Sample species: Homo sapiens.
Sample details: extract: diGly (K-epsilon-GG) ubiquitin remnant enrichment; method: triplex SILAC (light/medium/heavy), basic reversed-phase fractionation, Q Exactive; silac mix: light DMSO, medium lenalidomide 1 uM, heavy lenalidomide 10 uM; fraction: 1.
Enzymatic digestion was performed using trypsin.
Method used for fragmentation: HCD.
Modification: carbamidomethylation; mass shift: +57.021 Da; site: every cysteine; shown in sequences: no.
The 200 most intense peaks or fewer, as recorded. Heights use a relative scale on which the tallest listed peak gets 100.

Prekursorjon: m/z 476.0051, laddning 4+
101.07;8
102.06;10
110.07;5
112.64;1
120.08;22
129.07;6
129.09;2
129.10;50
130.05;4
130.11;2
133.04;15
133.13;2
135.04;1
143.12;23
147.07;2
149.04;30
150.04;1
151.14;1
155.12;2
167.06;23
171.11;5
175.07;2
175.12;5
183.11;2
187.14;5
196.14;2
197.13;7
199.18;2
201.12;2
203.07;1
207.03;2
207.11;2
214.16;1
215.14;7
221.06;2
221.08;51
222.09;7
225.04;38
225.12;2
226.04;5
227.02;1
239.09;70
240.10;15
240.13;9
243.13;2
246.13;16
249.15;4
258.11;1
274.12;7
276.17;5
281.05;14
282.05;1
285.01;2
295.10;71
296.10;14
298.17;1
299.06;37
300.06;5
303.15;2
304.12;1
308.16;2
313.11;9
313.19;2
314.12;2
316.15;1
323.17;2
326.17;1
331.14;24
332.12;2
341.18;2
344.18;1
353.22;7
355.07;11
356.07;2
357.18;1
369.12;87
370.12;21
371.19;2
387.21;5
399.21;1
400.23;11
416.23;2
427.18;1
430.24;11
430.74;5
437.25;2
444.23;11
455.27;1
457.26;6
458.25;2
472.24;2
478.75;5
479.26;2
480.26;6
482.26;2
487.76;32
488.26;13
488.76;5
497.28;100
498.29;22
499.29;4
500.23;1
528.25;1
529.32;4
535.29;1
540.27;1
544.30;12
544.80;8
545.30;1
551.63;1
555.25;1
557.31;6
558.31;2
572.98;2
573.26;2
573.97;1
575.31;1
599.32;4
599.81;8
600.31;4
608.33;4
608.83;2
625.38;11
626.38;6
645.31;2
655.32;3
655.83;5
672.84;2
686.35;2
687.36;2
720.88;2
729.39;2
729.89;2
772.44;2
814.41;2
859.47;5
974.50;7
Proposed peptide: GLCLLEQIDSFKPPQR (99%)
Calculated mass: 1899.9877 Da
Mass error: +1.9 ppm
Explained intensity: 38%
Bond coverage: 13 of 15
Protein: HBS1-like protein (HBS1L, Q9Y450)
Location: 467-482
Organism: Homo sapiens
Measured neutral mass: 1899.991 Da
Assignments:
101.07,immonium Q
102.06,immonium E
120.08,immonium F
133.04,immonium C(cam)
143.12,a2
171.11,b2
175.12,y1
249.15,y4^2
303.15,a3
313.19,y5^2
316.15,int(IDS)
323.17,int(PPQ)
331.14,b3
357.18,int(QID)
371.19,int(LEQ)
387.21,int(LCL)
400.23,y3
416.23,a4
430.24,y7^2
430.74,y7^2 iso1
444.23,b4
478.75,y8-18^2
480.26,y4-17
487.76,y8^2
488.26,y8^2 iso1
488.76,y8^2 iso2
497.28,y4
498.29,y4 iso1
499.29,y4 iso2
529.32,a5
535.29,y9-18^2
544.30,y9^2
544.80,y9^2 iso1
557.31,b5
558.31,b5 iso1
599.32,y10-18^2
599.81,y10-17^2
600.31,y10-17^2 iso1
608.33,y10^2
608.83,y10^2 iso1
625.38,y5
626.38,y5 iso1
672.84,y11^2
686.35,b6
687.36,b6 iso1
720.88,y12-17^2
729.39,y12^2
729.89,y12^2 iso1
772.44,y6
814.41,b7
859.47,y7
974.50,y8